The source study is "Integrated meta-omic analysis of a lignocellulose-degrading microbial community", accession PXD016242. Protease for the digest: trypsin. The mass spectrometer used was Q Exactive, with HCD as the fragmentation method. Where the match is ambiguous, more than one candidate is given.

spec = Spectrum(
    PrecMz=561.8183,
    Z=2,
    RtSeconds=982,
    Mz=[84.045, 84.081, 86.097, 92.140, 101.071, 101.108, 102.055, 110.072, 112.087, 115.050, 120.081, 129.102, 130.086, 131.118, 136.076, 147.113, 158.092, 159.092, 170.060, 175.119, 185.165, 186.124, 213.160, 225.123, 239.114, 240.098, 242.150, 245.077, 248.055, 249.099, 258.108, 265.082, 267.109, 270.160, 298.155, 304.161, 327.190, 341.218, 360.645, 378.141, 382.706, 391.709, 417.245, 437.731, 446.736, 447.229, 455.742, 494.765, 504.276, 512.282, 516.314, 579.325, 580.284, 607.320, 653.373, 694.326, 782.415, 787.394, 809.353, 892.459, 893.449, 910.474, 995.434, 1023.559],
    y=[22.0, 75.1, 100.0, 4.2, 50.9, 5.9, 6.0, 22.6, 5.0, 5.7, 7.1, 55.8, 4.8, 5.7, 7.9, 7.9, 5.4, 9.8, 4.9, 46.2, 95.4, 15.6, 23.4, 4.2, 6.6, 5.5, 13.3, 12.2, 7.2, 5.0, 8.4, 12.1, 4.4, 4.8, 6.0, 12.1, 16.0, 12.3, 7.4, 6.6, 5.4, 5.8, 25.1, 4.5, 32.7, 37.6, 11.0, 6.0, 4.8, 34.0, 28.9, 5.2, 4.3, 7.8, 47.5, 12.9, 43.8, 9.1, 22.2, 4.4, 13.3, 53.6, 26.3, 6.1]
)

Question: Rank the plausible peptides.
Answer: VLQEHVIER - high

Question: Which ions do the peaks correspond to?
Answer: 84.045 Imm-E-H2O | 86.097 Imm-L/I | 101.071 Imm-Q | 102.055 Imm-E | 110.072 Imm-H | 112.087 Imm-R-NH3 | 158.092 y1-NH3 | 175.119 y1 | 185.165 a2 | 213.160 b2 | 239.114 int. EH-CO | 240.098 int. QE-H2O | 242.150 int. LQ | 249.099 int. EH-H2O | 258.108 int. QE | 267.109 int. EH | 304.161 y2 | 327.190 y5++ | 341.218 b3 | 382.706 y6-H2O++ | 391.709 y6++ | 417.245 y3 | 446.736 y7-H2O++ | 447.229 y7-NH3++ | 455.742 y7++ | 512.282 y8++ | 516.314 y4 | 579.325 a5 | 607.320 b5 | 653.373 y5 | 782.415 y6 | 892.459 y7-H2O | 893.449 y7-NH3 | 910.474 y7 | 1023.559 y8